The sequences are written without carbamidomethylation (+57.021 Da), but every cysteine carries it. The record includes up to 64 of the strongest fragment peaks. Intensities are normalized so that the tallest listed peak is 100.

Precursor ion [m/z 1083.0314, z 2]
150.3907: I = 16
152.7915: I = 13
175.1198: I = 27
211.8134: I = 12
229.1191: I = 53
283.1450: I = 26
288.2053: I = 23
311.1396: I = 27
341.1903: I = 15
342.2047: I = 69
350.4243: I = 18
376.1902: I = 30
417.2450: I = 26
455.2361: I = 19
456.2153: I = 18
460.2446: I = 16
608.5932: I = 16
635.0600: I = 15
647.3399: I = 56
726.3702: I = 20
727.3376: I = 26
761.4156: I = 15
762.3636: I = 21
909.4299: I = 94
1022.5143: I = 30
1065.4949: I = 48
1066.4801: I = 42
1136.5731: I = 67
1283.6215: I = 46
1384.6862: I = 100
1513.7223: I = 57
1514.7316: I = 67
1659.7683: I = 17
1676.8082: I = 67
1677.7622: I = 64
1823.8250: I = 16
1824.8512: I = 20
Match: IDIFYETFNIFDTEEIR (0.99)
PTMs: none; Molecular formula: C101H145N21O32; Mass error: +5.4 ppm; Explained intensity: 70%; Bonds covered: 14 of 16
Assignments:
ion	m/z
y1	175.1198
b2	229.1191
internal FY-CO	283.1450
y2	288.2053
internal FY	311.1396
b3	342.2047
internal DIF	376.1902
y3	417.2450
y5	647.3399
y6	762.3636
y7	909.4299
y8	1022.5143
y9	1136.5731
y10	1283.6215
y11	1384.6862
y12	1513.7223
y12 isotope	1514.7316
y13-NH3	1659.7683
y13	1676.8082
y14	1823.8250

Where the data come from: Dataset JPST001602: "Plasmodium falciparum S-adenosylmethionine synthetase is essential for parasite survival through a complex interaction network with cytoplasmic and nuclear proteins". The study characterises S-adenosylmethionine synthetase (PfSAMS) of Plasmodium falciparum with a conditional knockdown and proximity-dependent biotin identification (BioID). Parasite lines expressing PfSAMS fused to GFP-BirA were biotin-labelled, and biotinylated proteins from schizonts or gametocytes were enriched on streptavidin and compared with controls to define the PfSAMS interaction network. Experimental condition: organism: Plasmodium falciparum; strain: NF54; extract: streptavidin pull-down of biotinylated proteins; method: nanoLC-MS/MS Orbitrap Exploris 480 DDA positive mode. Enzyme used for proteolysis: trypsin. MS/MS fragmentation: HCD.